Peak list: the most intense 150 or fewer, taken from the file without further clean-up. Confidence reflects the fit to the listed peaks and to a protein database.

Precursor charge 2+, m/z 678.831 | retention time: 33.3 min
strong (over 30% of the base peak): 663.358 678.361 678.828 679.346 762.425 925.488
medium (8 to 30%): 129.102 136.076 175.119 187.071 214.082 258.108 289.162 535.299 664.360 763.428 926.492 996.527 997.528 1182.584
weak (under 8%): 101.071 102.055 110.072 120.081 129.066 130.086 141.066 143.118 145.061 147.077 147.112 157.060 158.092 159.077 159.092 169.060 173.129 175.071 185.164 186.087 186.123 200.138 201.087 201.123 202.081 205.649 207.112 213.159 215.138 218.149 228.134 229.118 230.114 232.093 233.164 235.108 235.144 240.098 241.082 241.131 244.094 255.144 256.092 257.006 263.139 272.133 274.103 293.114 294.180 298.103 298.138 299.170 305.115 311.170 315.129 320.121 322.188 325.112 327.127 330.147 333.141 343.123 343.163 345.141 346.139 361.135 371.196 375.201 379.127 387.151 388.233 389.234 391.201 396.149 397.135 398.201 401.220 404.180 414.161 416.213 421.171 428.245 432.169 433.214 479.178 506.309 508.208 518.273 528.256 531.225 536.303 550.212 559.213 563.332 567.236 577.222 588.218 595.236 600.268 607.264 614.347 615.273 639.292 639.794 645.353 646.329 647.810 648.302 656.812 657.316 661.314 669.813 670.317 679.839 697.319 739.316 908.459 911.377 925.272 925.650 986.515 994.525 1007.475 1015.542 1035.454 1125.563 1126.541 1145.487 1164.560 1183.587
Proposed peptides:
- SSGEAYVQFVNR 0.99
Modifications: none
Theoretical neutral mass: 1355.6470 Da
Explained intensity: 61%
Bond coverage: 10 of 11
Peak annotations: 101.071 imm. Q, 102.055 imm. E, 120.081 imm. F, 136.076 imm. Y, 145.061 int. SG, 147.077 a2, 157.060 b2-18, 158.092 y1-17, 159.077 int. GE-28, 169.060 int. GE-18, 175.071 b2, 175.119 y1, 187.071 int. GE, 200.138 int. VQ-28, 201.087 int. EA, 207.112 int. AY-28, 214.082 b3-18, 228.134 int. VQ, 232.093 b3, 235.108 int. AY, 235.144 int. YV-28, 240.098 int. GEA-18, 256.092 int. SGE-18, 258.108 int. GEA, 263.139 int. YV, 272.133 y2-17, 274.103 int. SGE, 289.162 y2, 333.141 a4, 343.123 b4-18, 345.141 int. SGEA, 361.135 b4, 375.201 int. VQF, 388.233 y3, 389.234 y3+i, 391.201 int. YVQ, 404.180 a5, 414.161 b5-18, 421.171 int. GEAY, 432.169 b5, 518.273 y4-17, 535.299 y4, 536.303 y4+i, 577.222 b6-18, 595.236 b6, 646.329 y5-17, 663.358 y5, 664.360 y5+i, 670.317 p-17^2, 678.828 p^2, 762.425 y6, 763.428 y6+i, 908.459 y7-17, 925.488 y7, 926.492 y7+i, 996.527 y8, 997.528 y8+i, 1125.563 y9, 1182.584 y10, 1183.587 y10+i

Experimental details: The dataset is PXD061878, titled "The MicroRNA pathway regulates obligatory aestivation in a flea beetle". The sample material stems from Psylliodes chrysocephalus. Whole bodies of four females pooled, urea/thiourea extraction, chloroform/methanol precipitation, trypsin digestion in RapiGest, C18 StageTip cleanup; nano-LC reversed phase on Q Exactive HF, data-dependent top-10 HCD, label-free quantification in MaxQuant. Sample details: material: whole body, adult females (pool of 4). The protease here was trypsin. The fragments were produced by HCD.